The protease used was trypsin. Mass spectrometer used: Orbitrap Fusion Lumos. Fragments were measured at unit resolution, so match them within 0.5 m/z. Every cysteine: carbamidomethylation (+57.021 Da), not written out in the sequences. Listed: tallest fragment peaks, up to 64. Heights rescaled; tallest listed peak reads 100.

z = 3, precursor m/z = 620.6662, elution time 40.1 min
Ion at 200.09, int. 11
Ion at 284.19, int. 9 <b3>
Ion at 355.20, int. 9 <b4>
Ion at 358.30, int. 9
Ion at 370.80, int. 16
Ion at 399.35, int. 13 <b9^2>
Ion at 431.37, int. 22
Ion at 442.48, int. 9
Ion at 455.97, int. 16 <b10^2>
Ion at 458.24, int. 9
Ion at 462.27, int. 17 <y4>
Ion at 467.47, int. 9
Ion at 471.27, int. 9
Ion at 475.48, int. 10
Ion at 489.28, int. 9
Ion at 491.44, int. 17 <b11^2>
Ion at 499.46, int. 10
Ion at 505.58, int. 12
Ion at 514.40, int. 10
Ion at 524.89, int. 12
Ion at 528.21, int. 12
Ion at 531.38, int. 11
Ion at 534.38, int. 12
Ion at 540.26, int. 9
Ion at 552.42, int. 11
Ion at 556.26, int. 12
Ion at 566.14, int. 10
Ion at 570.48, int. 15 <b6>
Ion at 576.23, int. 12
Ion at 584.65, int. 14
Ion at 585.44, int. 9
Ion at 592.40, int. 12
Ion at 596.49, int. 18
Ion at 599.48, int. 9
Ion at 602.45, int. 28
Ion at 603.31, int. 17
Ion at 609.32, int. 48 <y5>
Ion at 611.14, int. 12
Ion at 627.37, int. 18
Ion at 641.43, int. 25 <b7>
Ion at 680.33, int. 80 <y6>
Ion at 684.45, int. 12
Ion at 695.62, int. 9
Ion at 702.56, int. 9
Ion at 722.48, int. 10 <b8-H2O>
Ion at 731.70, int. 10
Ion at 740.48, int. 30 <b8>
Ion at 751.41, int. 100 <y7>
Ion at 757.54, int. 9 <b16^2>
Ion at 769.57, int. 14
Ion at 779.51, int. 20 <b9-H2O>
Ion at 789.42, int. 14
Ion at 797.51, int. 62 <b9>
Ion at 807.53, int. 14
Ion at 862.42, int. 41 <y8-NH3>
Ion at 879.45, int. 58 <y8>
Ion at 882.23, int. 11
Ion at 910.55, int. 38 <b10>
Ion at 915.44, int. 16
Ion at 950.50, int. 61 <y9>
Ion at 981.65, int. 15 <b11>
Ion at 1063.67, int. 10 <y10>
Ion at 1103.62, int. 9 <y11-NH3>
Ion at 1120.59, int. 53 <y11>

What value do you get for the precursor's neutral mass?
Neutral mass = 3 × (m/z − 1.00728) = 1858.977 Da.

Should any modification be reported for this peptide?
No, none to report.

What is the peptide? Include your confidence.
1) IGIASQAVGLAQAAFDEAK - 0.99

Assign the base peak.
The signal at m/z 751.41 is annotated y7: the last 7 residues (AAFDEAK), charge 1+.

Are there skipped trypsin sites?
No site was missed.

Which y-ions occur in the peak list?
y4, y5, y6, y7, y8, y9, y10 and y11.

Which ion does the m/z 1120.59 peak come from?
The peak at m/z 1120.59 is assigned to y11, which represents the last 11 residues (GLAQAAFDEAK), charge 1+.